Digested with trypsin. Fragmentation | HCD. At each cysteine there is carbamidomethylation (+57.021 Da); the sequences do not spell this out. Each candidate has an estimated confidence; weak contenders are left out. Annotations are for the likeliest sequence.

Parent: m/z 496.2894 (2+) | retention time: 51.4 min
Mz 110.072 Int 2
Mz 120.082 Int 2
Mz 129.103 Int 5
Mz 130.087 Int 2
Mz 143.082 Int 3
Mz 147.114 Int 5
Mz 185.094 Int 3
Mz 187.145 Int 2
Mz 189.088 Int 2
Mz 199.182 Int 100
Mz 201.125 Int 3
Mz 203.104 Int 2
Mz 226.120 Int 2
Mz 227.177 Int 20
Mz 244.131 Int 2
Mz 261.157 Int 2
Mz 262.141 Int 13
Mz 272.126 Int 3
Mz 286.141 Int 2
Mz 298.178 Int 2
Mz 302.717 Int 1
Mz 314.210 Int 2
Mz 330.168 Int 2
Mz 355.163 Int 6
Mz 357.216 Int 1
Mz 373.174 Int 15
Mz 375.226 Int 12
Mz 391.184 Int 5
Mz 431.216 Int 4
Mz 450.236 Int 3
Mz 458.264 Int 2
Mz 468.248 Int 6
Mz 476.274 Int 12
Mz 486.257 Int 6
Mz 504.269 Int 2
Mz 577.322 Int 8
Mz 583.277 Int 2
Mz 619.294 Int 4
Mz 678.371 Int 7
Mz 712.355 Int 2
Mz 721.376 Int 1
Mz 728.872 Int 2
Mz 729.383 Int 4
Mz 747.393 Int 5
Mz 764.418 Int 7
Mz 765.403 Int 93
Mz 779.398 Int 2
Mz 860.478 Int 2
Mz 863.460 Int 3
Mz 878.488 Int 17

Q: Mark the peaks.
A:
* 147.114 = y1 +K
* 262.141 = y2 +N(deam)
* 375.226 = y3 +L
* 476.274 = y4 +T
* 577.322 = y5 +T
* 678.371 = y6 +T
* 765.403 = y7 +S
* 878.488 = y8 +I
* 227.177 = b2 +II
* 314.210 = b3 +S
* 129.103 = y1-H2O
* 130.087 = y1-NH3
* 244.131 = y2-H2O
* 357.216 = y3-H2O
* 458.264 = y4-H2O
* 747.393 = y7-H2O
* 860.478 = y8-H2O
* 199.182 = a2
* 185.094 = int(TT-H2O)
* 189.088 = int(ST)
* 201.125 = int(IS)
* 203.104 = int(TT)
* 330.168 = int(TLN(deam))
* 391.184 = int(STTT)
* 431.216 = int(TTLN(deam))

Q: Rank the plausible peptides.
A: IISTTTLN(deam)K (prob. 99%)

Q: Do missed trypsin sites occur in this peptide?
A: No, none.

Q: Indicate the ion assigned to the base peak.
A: m/z 199.182 is identified as a2, representing the first 2 residues (II), charge 1+, minus CO.

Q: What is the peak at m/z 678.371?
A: At m/z 678.371: y6, corresponding to the last 6 residues (TTTLNK), charge 1+.

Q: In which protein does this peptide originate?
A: Keratin, type II cytoskeletal 4 (KRT4, P19013), residues 510 to 518.